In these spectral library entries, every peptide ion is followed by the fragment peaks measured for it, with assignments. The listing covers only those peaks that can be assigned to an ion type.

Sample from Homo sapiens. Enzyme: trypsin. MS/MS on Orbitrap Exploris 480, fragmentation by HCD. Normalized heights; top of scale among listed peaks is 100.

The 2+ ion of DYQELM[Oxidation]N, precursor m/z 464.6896
<pre>
133.061 89.50 y1
136.076 34.84 immonium Y
251.104 100.00 a2
279.098 28.71 b2
280.095 29.79 y2
536.199 16.77 b4
</pre>
Conf.: confident

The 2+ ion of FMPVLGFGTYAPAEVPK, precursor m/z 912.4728
<pre>
120.081 28.54 immonium F
129.102 21.12 y1-H2O
147.113 23.21 y1
169.098 11.89 AP internal
169.134 91.60 PV-CO internal
197.129 100.00 PV internal
226.155 10.97 y2-H2O
244.166 75.68 y2
251.121 38.38 a2
279.116 30.88 b2
298.140 25.39 PAE internal
310.212 32.47 PVL internal
343.235 10.01 y3
367.237 10.03 PVLG internal
376.166 14.29 b3
397.210 21.29 PAEV internal
475.239 16.98 b4
514.303 13.33 PVLGF internal
640.363 49.56 y6
711.401 17.11 y7
773.424 12.43 y15 2+
773.921 13.61 y15 2+ isotope
874.470 16.33 y8
1032.533 40.28 y10
1179.604 15.11 y11
1236.626 47.09 y12
1349.706 23.72 y13
1350.705 27.05 y13 isotope
</pre>
Conf.: confident